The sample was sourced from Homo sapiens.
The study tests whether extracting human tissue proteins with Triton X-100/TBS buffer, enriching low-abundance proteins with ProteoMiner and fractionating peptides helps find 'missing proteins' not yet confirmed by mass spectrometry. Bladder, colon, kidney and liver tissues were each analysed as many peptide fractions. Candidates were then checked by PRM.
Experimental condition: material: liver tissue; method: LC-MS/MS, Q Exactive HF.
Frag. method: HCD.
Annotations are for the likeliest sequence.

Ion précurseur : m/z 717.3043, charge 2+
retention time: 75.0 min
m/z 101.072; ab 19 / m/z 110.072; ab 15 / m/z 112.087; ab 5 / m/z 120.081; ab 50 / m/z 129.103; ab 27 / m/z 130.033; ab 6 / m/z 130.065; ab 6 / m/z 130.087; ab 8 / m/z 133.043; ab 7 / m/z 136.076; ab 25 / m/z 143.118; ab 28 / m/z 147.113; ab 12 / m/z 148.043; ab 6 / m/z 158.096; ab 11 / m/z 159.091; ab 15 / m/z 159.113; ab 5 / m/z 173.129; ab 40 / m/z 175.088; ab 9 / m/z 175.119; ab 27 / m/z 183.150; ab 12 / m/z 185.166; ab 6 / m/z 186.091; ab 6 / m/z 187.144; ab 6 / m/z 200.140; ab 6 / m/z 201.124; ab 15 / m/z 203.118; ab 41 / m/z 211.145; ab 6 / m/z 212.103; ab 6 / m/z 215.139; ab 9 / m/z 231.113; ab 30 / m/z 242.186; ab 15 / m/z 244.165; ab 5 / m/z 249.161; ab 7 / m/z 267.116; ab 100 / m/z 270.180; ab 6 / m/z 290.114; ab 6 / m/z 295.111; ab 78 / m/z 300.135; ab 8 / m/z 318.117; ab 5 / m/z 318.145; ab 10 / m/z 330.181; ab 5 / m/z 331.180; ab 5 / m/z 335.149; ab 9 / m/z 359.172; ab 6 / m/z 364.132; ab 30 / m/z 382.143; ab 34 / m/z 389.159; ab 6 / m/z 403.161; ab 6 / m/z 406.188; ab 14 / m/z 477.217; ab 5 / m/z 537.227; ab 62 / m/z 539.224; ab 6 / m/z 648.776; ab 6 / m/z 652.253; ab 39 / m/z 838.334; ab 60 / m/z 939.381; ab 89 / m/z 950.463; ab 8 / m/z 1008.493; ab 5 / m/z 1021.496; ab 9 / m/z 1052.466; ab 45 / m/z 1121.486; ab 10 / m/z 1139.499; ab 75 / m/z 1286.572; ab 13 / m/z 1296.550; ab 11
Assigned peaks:
mz,ion
175.12,y1
335.15,y2
406.19,y3
537.23,y4
652.25,y5
838.33,y6
939.38,y7
1052.47,y8
1139.50,y9
1286.57,y10
295.11,b2
382.14,b3
389.16,y3-NH3
318.12,y5-NH3(2+)
1121.49,y9-H2O
231.11,b2-CH4SO
318.15,b3-CH4SO
364.13,b3-H2O
477.22,b4-H2O
267.12,a2
173.13,internal SL-CO
187.14,internal LT-CO
201.12,internal SL
215.14,internal LT
403.16,internal TWD
112.09,R-NH3 immonium
120.08,F immonium
133.04,C(cam) immonium
159.09,W immonium
Possible identities:
* M[+15.9949]FSLTWDMAC[+57.0215]R - 0.99
PTMs: oxidation on M1 and carbamidomethylation on C10 | Molecular formula: C61H92N16O18S3 | Calculated monoisotopic mass: 1432.5938 Da | Share of listed intensity explained: 71% | Bonds covered: 10 of 10 | Organism: Homo sapiens